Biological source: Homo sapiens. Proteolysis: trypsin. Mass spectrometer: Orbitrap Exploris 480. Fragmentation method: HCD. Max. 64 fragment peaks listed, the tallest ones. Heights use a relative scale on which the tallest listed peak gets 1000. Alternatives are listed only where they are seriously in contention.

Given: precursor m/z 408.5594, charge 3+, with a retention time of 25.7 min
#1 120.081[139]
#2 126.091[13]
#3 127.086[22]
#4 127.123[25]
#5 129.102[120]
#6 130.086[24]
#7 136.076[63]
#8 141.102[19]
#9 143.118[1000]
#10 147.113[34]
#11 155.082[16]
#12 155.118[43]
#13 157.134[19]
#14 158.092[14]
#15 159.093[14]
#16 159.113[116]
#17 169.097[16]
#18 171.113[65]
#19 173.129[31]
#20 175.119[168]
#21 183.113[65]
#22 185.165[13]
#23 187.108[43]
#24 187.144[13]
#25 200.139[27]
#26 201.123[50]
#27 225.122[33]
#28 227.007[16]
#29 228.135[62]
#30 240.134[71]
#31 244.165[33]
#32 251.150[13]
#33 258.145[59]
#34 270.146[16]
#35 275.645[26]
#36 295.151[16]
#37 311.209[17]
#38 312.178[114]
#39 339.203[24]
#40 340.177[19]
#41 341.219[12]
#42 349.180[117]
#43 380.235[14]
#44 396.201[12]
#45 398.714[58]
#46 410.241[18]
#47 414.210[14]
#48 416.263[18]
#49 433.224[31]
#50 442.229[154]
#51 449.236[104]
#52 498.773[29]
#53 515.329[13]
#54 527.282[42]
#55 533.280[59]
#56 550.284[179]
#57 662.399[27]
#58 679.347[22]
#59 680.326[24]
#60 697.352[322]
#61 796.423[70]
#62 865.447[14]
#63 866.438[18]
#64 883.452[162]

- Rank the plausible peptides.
  [+57.0215]-LGLSVFTHHR
Assignment confidence: highly likely

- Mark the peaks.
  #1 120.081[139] immonium F
#2 126.091[13] unassigned
#3 127.086[22] unassigned
#4 127.123[25] unassigned
#5 129.102[120] unassigned
#6 130.086[24] unassigned
#7 136.076[63] unassigned
#8 141.102[19] unassigned
#9 143.118[1000] a1
#10 147.113[34] unassigned
#11 155.082[16] unassigned
#12 155.118[43] unassigned
#13 157.134[19] unassigned
#14 158.092[14] y1-NH3
#15 159.093[14] unassigned
#16 159.113[116] internal SV-CO
#17 169.097[16] internal SV-H2O
#18 171.113[65] b1
#19 173.129[31] internal LS-CO
#20 175.119[168] y1
#21 183.113[65] internal LS-H2O
#22 185.165[13] unassigned
#23 187.108[43] internal SV
#24 187.144[13] unassigned
#25 200.139[27] a2
#26 201.123[50] internal LS
#27 225.122[33] y3++
#28 227.007[16] unassigned
#29 228.135[62] b2
#30 240.134[71] internal GLS-H2O
#31 244.165[33] unassigned
#32 251.150[13] unassigned
#33 258.145[59] internal GLS
#34 270.146[16] unassigned
#35 275.645[26] y4++
#36 295.151[16] y2-NH3
#37 311.209[17] unassigned
#38 312.178[114] y2
#39 339.203[24] unassigned
#40 340.177[19] y5-H2O++
#41 341.219[12] b3
#42 349.180[117] y5++
#43 380.235[14] unassigned
#44 396.201[12] unassigned
#45 398.714[58] y6++
#46 410.241[18] b4-H2O
#47 414.210[14] unassigned
#48 416.263[18] unassigned
#49 433.224[31] y7-H2O++
#50 442.229[154] y7++
#51 449.236[104] y3
#52 498.773[29] y8++
#53 515.329[13] unassigned
#54 527.282[42] y9++
#55 533.280[59] unassigned
#56 550.284[179] y4
#57 662.399[27] unassigned
#58 679.347[22] y5-H2O
#59 680.326[24] y5-NH3
#60 697.352[322] y5
#61 796.423[70] y6
#62 865.447[14] y7-H2O
#63 866.438[18] unassigned
#64 883.452[162] y7

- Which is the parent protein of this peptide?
  Multiple myeloma tumor-associated protein 2 (MMTAG2, Q9BU76), residues 143 to 152.

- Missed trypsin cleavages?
  It has none.